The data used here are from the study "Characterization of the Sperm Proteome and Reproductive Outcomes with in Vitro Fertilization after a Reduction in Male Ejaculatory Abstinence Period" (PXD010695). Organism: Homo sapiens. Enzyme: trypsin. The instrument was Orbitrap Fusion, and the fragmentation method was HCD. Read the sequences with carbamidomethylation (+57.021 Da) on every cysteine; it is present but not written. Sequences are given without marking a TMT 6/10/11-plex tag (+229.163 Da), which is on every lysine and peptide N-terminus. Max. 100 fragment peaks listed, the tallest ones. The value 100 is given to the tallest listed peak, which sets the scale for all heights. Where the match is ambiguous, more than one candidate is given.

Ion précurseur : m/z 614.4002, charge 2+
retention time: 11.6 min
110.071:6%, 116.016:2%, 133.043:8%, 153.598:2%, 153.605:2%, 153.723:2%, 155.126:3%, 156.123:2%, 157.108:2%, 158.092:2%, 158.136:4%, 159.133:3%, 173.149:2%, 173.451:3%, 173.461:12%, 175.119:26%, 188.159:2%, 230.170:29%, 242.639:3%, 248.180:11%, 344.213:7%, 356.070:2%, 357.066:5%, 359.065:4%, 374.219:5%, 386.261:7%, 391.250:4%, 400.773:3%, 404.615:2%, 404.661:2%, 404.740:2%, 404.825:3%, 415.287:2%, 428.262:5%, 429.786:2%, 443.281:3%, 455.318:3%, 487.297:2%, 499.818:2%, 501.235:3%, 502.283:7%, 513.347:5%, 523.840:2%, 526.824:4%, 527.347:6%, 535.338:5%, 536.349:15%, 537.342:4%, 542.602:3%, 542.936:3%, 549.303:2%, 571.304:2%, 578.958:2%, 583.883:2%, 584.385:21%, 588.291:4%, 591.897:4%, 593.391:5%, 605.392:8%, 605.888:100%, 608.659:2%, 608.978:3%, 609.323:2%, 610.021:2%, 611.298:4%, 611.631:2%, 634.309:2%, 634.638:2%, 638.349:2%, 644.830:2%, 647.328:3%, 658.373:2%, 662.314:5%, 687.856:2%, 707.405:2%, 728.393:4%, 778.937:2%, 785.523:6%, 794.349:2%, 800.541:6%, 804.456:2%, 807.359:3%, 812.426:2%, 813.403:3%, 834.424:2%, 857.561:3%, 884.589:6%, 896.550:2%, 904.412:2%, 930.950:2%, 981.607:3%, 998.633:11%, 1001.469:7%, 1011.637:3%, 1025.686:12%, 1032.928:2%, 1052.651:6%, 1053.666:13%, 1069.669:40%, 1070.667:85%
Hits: {"NVKGPVR": 0.98}
Modifications: only the fixed ones | Chemical formula: C49[13C]8H100N14[15N]2O13 | Precursor error: -0.5 ppm | Intensity explained: 32% | Bonds covered: 5 of 6 | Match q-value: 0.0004 | From protein: Small ribosomal subunit protein eS28 (RPS28, P62857) | Residues: 45-51 | Species: Homo sapiens | Residues the ladder does not order: P5-V6
Annotation:
y_1-H2O	157.108
y_1-NH3	158.092
y_1	175.119
whole tag	230.170
b_1	344.213
a_2	415.287
y_4	428.262
b_2	443.281
b_6++	527.347
prec-H2O++	605.392
prec-NH3++	605.888
y_5	785.523
b_3	800.541
b_4	857.561
y_6	884.589